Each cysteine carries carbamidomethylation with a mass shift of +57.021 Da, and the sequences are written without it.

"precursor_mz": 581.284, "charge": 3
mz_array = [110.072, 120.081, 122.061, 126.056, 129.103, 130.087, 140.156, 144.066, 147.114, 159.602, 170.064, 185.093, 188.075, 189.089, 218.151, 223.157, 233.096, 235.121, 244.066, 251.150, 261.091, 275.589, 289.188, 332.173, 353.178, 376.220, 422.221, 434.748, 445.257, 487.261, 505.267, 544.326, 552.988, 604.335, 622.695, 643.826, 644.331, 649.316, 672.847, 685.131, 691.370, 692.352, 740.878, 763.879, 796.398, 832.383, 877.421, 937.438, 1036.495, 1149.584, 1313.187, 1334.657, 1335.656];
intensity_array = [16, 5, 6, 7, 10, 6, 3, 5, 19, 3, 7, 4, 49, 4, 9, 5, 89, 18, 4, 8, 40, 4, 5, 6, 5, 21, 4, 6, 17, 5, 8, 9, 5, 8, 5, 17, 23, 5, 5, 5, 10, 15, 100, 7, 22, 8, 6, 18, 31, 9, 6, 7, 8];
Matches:
1. MEPPHLVSCSVESAAK (0.90)
PTMs: only the fixed ones
Calculated monoisotopic mass: 1740.8175 Da
Share of listed intensity explained: 42%
Cleavages seen: 10 of 15
Protein match: Alpha-1,4-N-acetylglucosaminyltransferase (A4GNT, Q9UNA3)
Protein's organism: Homo sapiens
Neutral mass: 1740.830 Da
Order taken from the database: M1-E2, H5-L6, V7-C9
Interpreted peaks:
mz,ion
110.072,imm(H)
129.103,y(1)-18
130.087,y(1)-17
147.114,y(1)
218.151,y(2)
233.096,a(2)
261.091,b(2)
289.188,y(3)
332.173,internal-PPH
353.178,b(6)(2+)
376.220,y(4)
445.257,internal-PPHL
487.261,y(5)-18
505.267,y(5)
544.326,internal-PPHLV
604.335,y(6)
644.331,y(12)(2+)
691.370,y(7)

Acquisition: The sample is from Homo sapiens. Digested with trypsin. Fragmented using HCD.